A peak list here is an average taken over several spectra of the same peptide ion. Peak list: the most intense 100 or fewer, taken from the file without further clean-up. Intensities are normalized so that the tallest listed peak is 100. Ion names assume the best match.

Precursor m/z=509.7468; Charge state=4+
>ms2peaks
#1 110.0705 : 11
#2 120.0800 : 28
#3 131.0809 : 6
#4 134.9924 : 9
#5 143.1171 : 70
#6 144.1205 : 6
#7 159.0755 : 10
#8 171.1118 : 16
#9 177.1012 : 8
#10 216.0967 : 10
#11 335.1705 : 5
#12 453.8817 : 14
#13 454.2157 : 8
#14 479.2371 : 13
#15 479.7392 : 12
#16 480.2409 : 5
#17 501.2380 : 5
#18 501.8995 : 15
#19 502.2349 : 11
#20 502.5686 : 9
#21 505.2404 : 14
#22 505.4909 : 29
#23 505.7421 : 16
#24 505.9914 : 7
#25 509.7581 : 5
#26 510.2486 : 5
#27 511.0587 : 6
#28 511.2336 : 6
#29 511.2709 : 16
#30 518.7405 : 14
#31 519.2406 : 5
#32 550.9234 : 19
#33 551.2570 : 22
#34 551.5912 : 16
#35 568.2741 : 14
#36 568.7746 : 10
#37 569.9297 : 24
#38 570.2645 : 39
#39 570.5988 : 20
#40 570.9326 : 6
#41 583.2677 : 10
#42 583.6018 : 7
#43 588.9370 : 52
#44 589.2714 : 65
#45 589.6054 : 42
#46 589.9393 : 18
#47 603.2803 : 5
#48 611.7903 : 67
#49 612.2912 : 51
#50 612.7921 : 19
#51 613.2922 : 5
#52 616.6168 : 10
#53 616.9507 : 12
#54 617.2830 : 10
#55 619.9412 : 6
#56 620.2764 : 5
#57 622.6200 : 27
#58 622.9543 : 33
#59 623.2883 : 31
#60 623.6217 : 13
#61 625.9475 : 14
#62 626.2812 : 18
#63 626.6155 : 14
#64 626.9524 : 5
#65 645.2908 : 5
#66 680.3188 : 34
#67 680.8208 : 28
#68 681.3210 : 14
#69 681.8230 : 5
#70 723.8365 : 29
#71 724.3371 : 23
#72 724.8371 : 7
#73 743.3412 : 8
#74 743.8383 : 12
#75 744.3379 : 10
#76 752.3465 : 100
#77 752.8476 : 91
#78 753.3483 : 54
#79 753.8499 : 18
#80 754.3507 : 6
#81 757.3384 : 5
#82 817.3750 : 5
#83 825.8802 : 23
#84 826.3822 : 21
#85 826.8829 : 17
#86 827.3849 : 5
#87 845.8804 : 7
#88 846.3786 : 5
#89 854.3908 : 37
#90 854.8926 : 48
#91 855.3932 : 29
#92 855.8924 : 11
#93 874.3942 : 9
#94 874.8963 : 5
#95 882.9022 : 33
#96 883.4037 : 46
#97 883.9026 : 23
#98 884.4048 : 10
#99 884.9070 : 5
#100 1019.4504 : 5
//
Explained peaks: imm H at 110.0705, imm F at 120.0800, internal GT-CO at 131.0809, a2 at 143.1171, a2 13C at 144.1205, internal GT at 159.0755, b2 at 171.1118, internal GTG at 216.0967, y5++ at 335.1705, y12+++ at 501.8995, y12+++ 13C at 502.2349, y12+++ 13C2 at 502.5686, precursor-H2O++++ at 505.2404, precursor-NH3++++ at 505.4909, precursor-NH3++++ 13C at 505.7421, precursor-NH3++++ 13C2 at 505.9914, y13+++ at 550.9234, internal QHRE at 551.2570, y14+++ at 569.9297, y14+++ 13C at 570.2645, y14+++ 13C2 at 570.5988, y14+++ 13C3 at 570.9326, y15+++ at 588.9370, y15+++ 13C at 589.2714, y15+++ 13C2 at 589.6054, y15+++ 13C3 at 589.9393, y16+++ at 622.6200, y16+++ 13C at 622.9543, y16+++ 13C2 at 623.2883, y16+++ 13C3 at 623.6217, y11++ at 723.8365, y11++ 13C at 724.3371, y11++ 13C2 at 724.8371, y12-H2O++ at 743.3412, b14-H2O++ at 743.8383, b14-H2O++ 13C at 744.3379, y12++ at 752.3465, y12++ 13C at 752.8476, y12++ 13C2 at 753.3483, y12++ 13C3 at 753.8499, y13-NH3++ at 817.3750, y13++ at 825.8802, y13++ 13C at 826.3822, y13++ 13C2 at 826.8829, y13++ 13C3 at 827.3849, y14-NH3++ at 845.8804, y14-NH3++ 13C at 846.3786, y14++ at 854.3908, y14++ 13C at 854.8926, y14++ 13C2 at 855.3932, y14++ 13C3 at 855.8924, y15-NH3++ at 874.3942, y15-NH3++ 13C at 874.8963, y15++ at 882.9022, y15++ 13C at 883.4037, y15++ 13C2 at 883.9026, y15++ 13C3 at 884.4048
Hits:
1. LGTGGFGNVC(cam)LYQHRELD | highly likely
Modifications: carbamidomethylation on C10; Monoisotopic mass: 2034.9582 Da; Explained intensity: 72%; Backbone bonds with an ion: 7 of 17; Source protein: Inhibitor of nuclear factor kappa-B kinase subunit alpha (CHUK, O15111); Position in protein: 21-38; Taxon: Homo sapiens

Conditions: The analysed material came from Homo sapiens. Fragmentation was carried out by HCD.